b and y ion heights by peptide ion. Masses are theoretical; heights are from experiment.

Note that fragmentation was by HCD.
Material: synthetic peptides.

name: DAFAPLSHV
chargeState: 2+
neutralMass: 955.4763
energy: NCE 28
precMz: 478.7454
peaks:
  - [118.086, 52, "y1"]
  - [187.071, 2219, "b2"]
  - [255.145, 1731, "y2"]
  - [276.661, 3823, "y5++"]
  - [312.179, 220, "y6++"]
  - [334.140, 4431, "b3"]
  - [342.177, 2008, "y3"]
  - [385.713, 146, "y7++"]
  - [405.177, 628, "b4"]
  - [455.261, 517, "y4"]
  - [502.230, 14, "b5"]
  - [552.314, 10000, "y5"]
  - [623.351, 3936, "y6"]
  - [770.420, 1561, "y7"]

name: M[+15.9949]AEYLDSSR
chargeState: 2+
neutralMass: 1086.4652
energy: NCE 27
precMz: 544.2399
peaks:
  - [175.119, 379, "y1"]
  - [219.080, 6748, "b2"]
  - [262.151, 208, "y2"]
  - [289.151, 155, "y5++"]
  - [348.122, 5273, "b3"]
  - [349.183, 2313, "y3"]
  - [370.682, 154, "y6++"]
  - [435.204, 123, "y7++"]
  - [464.210, 4727, "y4"]
  - [511.186, 977, "b4"]
  - [577.294, 5103, "y5"]
  - [624.270, 334, "b5"]
  - [740.357, 10000, "y6"]
  - [869.400, 8218, "y7"]
  - [940.437, 3086, "y8"]

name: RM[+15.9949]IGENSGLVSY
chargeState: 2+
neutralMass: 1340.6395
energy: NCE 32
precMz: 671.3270
peaks:
  - [182.081, 4937, "y1"]
  - [269.113, 8735, "y2"]
  - [304.144, 232, "b2"]
  - [359.171, 262, "b6++"]
  - [368.182, 537, "y3"]
  - [402.687, 505, "b7++"]
  - [417.228, 455, "b3"]
  - [431.198, 837, "b8++"]
  - [474.249, 330, "b4"]
  - [487.740, 734, "b9++"]
  - [537.274, 169, "b10++"]
  - [580.790, 377, "b11++"]
  - [603.292, 745, "b5"]
  - [717.335, 628, "b6"]
  - [804.367, 458, "b7"]
  - [861.388, 8979, "b8"]
  - [974.472, 10000, "b9"]
  - [1073.541, 3364, "b10"]
  - [1160.573, 303, "b11"]

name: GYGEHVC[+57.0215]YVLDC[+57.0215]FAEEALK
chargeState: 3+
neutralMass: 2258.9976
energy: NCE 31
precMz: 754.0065
peaks:
  - [147.113, 3760, "y1"]
  - [221.092, 807, "b2"]
  - [260.197, 1346, "y2"]
  - [331.234, 2542, "y3"]
  - [402.161, 833, "b7++"]
  - [460.277, 2346, "y4"]
  - [483.692, 1298, "b8++"]
  - [484.231, 1625, "y8++"]
  - [533.227, 1595, "b9++"]
  - [544.215, 1077, "b5"]
  - [589.319, 4004, "y5"]
  - [589.769, 597, "b10++"]
  - [598.287, 821, "y10++"]
  - [643.283, 2676, "b6"]
  - [660.356, 10000, "y6"]
  - [803.314, 4753, "b7"]
  - [807.425, 8188, "y7"]
  - [966.377, 8818, "b8"]
  - [1065.446, 8877, "b9"]
  - [1082.482, 7402, "y9"]
  - [1178.530, 1935, "b10"]
  - [1195.566, 6494, "y10"]
  - [1293.557, 825, "b11"]

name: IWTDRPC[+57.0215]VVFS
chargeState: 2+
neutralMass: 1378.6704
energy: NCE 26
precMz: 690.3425
peaks:
  - [253.118, 5654, "y2"]
  - [300.171, 2416, "b2"]
  - [465.219, 533, "b7++"]
  - [514.753, 4270, "b8++"]
  - [564.287, 4316, "b9++"]
  - [637.821, 1936, "b10++"]
  - [672.346, 640, "b5"]
  - [708.339, 396, "y6"]
  - [929.430, 555, "b7"]
  - [979.467, 511, "y8"]
  - [1028.498, 3618, "b8"]
  - [1080.514, 5024, "y9"]
  - [1127.567, 10000, "b9"]
  - [1274.635, 251, "b10"]

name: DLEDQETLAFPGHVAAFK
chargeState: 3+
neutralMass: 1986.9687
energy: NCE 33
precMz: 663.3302
peaks:
  - [147.113, 1431, "y1"]
  - [183.113, 1021, "y3++"]
  - [229.118, 4272, "b2"]
  - [268.166, 145, "y5++"]
  - [294.181, 771, "y2"]
  - [336.695, 268, "y6++"]
  - [358.161, 839, "b3"]
  - [365.218, 592, "y3"]
  - [413.732, 3484, "y8++"]
  - [436.255, 1207, "y4"]
  - [473.188, 195, "b4"]
  - [487.266, 1166, "y9++"]
  - [535.324, 884, "y5"]
  - [601.246, 187, "b5"]
  - [629.851, 258, "y12++"]
  - [672.383, 549, "y6"]
  - [694.372, 237, "y13++"]
  - [729.404, 954, "y7"]
  - [815.915, 170, "y15++"]
  - [826.457, 10000, "y8"]
  - [973.525, 3257, "y9"]
  - [1044.562, 3394, "y10"]
  - [1157.647, 1237, "y11"]
  - [1258.694, 589, "y12"]
  - [1387.737, 573, "y13"]

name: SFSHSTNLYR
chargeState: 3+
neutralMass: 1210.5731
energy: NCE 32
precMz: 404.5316
peaks:
  - [175.119, 3494, "y1"]
  - [230.103, 99, "b4++"]
  - [235.108, 724, "b2"]
  - [324.143, 87, "b6++"]
  - [338.182, 4973, "y2"]
  - [445.728, 2910, "y7++"]
  - [451.266, 2944, "y3"]
  - [459.199, 483, "b4"]
  - [489.244, 1333, "y8++"]
  - [546.231, 321, "b5"]
  - [562.778, 149, "y9++"]
  - [565.309, 2048, "y4"]
  - [647.278, 150, "b6"]
  - [666.357, 2683, "y5"]
  - [753.389, 10000, "y6"]
  - [761.321, 345, "b7"]
  - [890.448, 307, "y7"]